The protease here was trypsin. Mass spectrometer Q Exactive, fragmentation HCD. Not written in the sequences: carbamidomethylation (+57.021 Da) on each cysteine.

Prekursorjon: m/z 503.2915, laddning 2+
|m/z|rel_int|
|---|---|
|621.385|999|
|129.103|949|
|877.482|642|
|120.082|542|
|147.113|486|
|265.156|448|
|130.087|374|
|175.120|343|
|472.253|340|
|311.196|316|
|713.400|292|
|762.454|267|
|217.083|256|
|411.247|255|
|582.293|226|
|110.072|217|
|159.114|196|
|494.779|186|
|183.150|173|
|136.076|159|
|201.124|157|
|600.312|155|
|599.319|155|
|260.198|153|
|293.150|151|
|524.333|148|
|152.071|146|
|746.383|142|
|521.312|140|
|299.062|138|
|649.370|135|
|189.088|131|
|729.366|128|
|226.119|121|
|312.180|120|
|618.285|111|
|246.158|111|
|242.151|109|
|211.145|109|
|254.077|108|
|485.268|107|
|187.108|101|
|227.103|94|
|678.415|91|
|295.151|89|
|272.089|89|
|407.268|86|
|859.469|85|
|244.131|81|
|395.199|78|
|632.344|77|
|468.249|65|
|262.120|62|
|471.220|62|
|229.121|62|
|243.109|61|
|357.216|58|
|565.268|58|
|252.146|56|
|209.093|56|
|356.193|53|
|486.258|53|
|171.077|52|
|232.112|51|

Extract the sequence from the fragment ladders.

The precursor is at m/z 503.2915, its charge is 2+, and its neutral mass is 1004.568 Da.

The y series goes from the C-terminus, and its starting value is water plus a proton (19.018):
y1 147.113: +128.095 = K
y2 260.198: +113.085 = L/I
y3 407.268: +147.070 = F
y4 521.312: +114.044 = N
y5 649.370: +128.058 = Q
y6 762.454: +113.084 = L/I
y7 877.482: +115.028 = D
Spacing between the final y ion and MH+: 128.09 = K

Reading from the N-terminal end, the b series starts at a proton (1.007):
b2 244.131: +243.124 = perhaps D + K, or R + S (order unknown)
b3 357.216: +113.085 = L/I
b5 599.319: +242.103 = perhaps N + Q (order unknown)
b6 746.383: +147.064 = F
b7 859.469: +113.086 = L/I
Step from the last b ion to MH+ less water: 128.10 = K

The matching sequence is KDLQNFLK, which has a calculated mass of 1004.565 Da. The masses do not tell L from I, so that choice is not read from the ladders.

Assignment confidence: near certain, 99%
Matched peaks: {"129.103": "y1-18", "877.482": "y7", "120.082": "immonium F", "147.113": "y1", "130.087": "y1-17", "762.454": "y6", "582.293": "b5-17", "494.779": "prec-17(2+)", "599.319": "b5", "260.198": "y2", "746.383": "b6", "521.312": "y4", "649.370": "y5", "729.366": "b6-17", "226.119": "b2-18", "227.103": "b2-17", "407.268": "y3", "859.469": "b7", "244.131": "b2", "632.344": "y5-17", "468.249": "b4-17", "471.220": "int(DLQN)", "357.216": "b3", "356.193": "int(LQN)"}